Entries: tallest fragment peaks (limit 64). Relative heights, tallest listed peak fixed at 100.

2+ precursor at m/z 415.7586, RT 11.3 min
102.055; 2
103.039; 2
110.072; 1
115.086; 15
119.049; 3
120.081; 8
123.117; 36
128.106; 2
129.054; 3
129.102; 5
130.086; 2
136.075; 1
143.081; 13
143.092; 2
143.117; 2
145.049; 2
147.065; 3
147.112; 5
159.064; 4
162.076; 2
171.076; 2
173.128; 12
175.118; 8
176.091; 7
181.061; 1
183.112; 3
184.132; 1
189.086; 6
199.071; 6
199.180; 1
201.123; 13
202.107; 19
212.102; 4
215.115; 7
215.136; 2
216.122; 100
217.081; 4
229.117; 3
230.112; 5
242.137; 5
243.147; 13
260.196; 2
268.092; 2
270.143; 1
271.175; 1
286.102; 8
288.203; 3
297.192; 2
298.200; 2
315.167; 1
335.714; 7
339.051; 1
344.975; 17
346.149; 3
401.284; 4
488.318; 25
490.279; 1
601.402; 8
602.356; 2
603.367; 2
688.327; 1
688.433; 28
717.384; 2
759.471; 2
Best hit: AASLSLLR (secure, 99%)
Monoisotopic mass: 829.5022 Da
Share of listed intensity explained: 27%
Protein match: Dihydrolipoamide acetyltransferase component of pyruvate dehydrogenase complex (bkdC, Q54TR7)
Position in protein: 349-356
Precursor neutral mass: 829.503 Da
Assignments:
115.086  a2
143.081  b2
175.118  y1
212.102  b3-H2O
230.112  b3
271.175  y2-NH3
288.203  y2
335.714  y6-H2O^2
401.284  y3
488.318  y4
601.402  y5
688.433  y6
759.471  y7

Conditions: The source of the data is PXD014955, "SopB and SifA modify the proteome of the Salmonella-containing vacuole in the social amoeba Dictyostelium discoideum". Species in the dataset: Dictyostelium discoideum and Salmonella enterica subsp. enterica serovar Typhimurium str. 14028S. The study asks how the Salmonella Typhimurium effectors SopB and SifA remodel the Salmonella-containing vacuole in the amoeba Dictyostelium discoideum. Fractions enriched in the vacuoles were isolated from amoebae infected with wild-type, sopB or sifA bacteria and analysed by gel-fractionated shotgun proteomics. Conditions of this sample: fraction: gel slice 4. enzyme=trypsin. Fragment spectra were generated by HCD and measured on Q Exactive.